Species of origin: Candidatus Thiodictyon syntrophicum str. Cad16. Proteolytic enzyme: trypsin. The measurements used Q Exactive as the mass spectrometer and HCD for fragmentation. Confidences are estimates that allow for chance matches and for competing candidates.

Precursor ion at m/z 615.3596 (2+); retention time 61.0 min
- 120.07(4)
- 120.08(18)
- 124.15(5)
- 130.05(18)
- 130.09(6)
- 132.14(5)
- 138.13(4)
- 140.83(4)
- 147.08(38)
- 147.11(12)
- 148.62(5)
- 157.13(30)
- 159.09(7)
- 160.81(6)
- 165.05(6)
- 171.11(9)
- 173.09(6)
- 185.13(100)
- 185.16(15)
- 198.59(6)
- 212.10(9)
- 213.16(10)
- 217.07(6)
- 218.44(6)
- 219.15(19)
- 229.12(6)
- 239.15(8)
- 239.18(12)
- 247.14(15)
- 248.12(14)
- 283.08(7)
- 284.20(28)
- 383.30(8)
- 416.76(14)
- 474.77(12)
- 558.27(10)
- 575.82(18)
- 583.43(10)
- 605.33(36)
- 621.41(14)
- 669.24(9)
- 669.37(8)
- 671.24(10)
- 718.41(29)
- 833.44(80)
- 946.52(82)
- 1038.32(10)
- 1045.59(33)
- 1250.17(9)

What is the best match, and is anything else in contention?
IAVLDLGTNSVK, probability 99%

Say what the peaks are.
185.13 (b2), 946.52 (y9), 833.44 (y8), 605.33 (y6), 1045.59 (y10), 157.13 (a2), 718.41 (y7), 284.20 (b3), 185.16 (int VL-28), 147.11 (y1), 213.16 (int VL), 171.11 (int AV), 130.09 (y1-17), 229.12 (int LD)

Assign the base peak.
Peak at m/z 185.13, assigned b2: the first 2 residues (IA), charge 1+.

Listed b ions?
b2 and b3.